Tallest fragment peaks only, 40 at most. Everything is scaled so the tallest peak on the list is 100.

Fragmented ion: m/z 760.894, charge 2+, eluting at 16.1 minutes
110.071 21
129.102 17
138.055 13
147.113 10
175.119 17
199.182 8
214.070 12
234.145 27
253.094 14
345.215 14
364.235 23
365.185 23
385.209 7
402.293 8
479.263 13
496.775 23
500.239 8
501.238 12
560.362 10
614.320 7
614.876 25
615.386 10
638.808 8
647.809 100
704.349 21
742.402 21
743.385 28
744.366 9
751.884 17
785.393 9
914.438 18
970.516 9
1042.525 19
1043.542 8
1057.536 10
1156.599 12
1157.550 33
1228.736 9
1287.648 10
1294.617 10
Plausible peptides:
1. LLHDKEAYSVMSK: firm, 99%
Mods: none
Elemental formula: C67H109N17O21S
Calculated mass: 1519.7705 Da
Bond coverage: 11 of 12
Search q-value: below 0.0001
Protein match: UDP-N-acetylglucosamine 2-epimerase (non-hydrolyzing) (Celly_1355, F0RHE1)
Observed mass: 1519.773 Da
Fragment matches:
immonium H	110.071
y1-H2O	129.102
y1	147.113
a2	199.182
y2	234.145
int. HD	253.094
b3	364.235
y3	365.185
b4	479.263
y11-H2O^2	638.808
y11^2	647.809
y12^2	704.349
precursor-H2O^2	751.884
y7	785.393
y8	914.438
b8	970.516
y9	1042.525
b9	1057.536
b10	1156.599
y10	1157.550
b11	1287.648
y11	1294.617

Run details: Organisms in this study: Cellulophaga lytica and Pseudosulfitobacter pseudonitzschiae. Sample details: material: cells from agar colonies; medium: RMAR agar (1.2% agar). The protease here was trypsin. Recorded with HCD fragmentation (instrument: Orbitrap Exploris 480).